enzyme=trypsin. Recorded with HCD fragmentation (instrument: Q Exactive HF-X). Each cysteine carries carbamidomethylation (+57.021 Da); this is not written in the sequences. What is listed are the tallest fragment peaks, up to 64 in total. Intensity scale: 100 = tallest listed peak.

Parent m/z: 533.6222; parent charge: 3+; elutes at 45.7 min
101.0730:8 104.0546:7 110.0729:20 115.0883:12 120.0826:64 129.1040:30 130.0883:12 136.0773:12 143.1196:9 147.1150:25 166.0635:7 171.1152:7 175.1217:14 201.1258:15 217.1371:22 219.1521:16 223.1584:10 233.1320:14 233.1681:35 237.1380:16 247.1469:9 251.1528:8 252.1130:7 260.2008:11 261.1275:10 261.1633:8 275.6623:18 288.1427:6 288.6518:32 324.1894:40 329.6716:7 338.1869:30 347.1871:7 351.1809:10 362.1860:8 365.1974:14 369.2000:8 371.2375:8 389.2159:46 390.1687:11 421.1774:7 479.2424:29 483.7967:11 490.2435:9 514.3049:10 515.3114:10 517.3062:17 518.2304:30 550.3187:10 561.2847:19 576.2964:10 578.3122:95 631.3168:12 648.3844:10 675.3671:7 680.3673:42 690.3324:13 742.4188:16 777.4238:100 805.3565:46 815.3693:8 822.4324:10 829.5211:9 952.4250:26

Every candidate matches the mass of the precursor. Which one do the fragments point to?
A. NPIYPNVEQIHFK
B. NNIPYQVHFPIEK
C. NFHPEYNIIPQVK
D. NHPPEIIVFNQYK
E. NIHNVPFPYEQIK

Option E.

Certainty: high, 99%
Assignments:
  147.1150 y1 +K
  260.2008 y2 +I
  517.3062 y4 +EQ
  680.3673 y5 +Y
  777.4238 y6 +P
  389.2159 y6++
  365.1974 b3 +NIH
  479.2424 b4 +N
  578.3122 b5 +V
  675.3671 b6 +P
  338.1869 b6++
  822.4324 b7 +F
  129.1040 y1-H2O
  130.0883 y1-NH3
  371.2375 y3-NH3
  347.1871 b3-H2O
  561.2847 b5-NH3
  329.6716 b6-NH3++
  550.3187 a5
  223.1584 IH-CO internal
  233.1320 PY-CO internal
  251.1528 IH internal
  252.1130 HN internal
  261.1275 PY internal
  351.1809 HNV internal
  390.1687 PYE internal
  421.1774 YEQ internal
  518.2304 PYEQ internal
  631.3168 PYEQI internal
  101.0730 imm. Q
  110.0729 imm. H
  120.0826 imm. F
  136.0773 imm. Y
Probable co-eluting peptide: IFDEAWER (2+, m/z 533.26): y1 175.1217, b2 261.1633, y3 490.2435, y5 690.3324, y6 805.3565, y7 952.4250